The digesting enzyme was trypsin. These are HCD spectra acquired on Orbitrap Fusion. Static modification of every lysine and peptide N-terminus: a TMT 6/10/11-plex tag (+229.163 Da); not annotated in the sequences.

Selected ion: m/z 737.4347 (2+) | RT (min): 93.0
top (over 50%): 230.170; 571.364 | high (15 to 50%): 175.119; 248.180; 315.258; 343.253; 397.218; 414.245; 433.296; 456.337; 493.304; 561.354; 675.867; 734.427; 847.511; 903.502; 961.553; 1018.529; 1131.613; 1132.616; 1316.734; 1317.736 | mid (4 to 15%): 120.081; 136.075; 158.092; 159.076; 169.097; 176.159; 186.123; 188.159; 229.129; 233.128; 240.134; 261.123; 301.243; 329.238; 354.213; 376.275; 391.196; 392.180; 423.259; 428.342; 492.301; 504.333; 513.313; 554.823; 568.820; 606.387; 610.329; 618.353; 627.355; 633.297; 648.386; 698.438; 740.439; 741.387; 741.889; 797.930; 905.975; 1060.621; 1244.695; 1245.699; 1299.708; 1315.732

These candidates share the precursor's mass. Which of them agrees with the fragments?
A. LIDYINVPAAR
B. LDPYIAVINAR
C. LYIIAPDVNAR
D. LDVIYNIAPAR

LIDYINVPAAR, option A. b and y ions matched to peaks: 15 for A, 3 for B, 3 for C and 5 for D.

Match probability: 0.99
Ion assignments:
175.119  y1
414.245  y4
513.313  y5
627.355  y6
740.439  y7
903.502  y8
1018.529  y9
1131.613  y10
343.253  b1
456.337  b2
571.364  b3
734.427  b4
847.511  b5
961.553  b6
1060.621  b7
158.092  y1-NH3
229.129  y2-NH3
397.218  y4-NH3
610.329  y6-NH3
315.258  a1
428.342  a2
169.097  internal PA
240.134  internal PAA
391.196  internal YIN
392.180  internal IDY
136.075  Imm-Y
230.170  tag ion
1132.616  y10 M+1